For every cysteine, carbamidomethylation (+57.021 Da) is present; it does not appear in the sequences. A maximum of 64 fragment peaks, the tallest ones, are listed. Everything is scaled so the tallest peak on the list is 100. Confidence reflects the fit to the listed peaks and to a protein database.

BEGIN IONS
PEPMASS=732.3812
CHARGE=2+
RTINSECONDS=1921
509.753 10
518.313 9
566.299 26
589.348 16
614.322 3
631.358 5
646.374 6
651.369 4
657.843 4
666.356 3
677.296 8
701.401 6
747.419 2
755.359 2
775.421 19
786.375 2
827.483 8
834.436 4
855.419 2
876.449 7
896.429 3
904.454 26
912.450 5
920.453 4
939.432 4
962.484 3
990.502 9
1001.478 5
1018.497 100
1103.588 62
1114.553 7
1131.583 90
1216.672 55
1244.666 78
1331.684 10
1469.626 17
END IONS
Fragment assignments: [(518.313, "b4"), (589.348, "b5"), (646.374, "b6"), (775.421, "b7"), (904.454, "b8"), (1018.497, "b9"), (509.753, "b9(2+)"), (1131.583, "b10"), (566.299, "b10(2+)"), (1244.666, "b11"), (1331.684, "b12"), (666.356, "b12(2+)"), (1001.478, "b9-NH3"), (1114.553, "b10-NH3"), (614.322, "b11-NH3(2+)"), (657.843, "b12-NH3(2+)"), (747.419, "a7"), (990.502, "a9"), (1103.588, "a10"), (1216.672, "a11")]
Peptide: RTFLAGEENLLSN (99%)
Molecular formula: C63H102N18O22
Precursor mass error: +4.3 ppm
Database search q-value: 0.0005
Precursor neutral mass: 1462.748 Da
Termini: one end was not made by the enzyme

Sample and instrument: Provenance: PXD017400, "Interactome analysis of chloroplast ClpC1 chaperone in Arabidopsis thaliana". The sample is from Arabidopsis thaliana. Experimental condition: material: rosette leaf, StrepTactin affinity eluate. Digestion protease: trypsin. Instrument used: Q Exactive.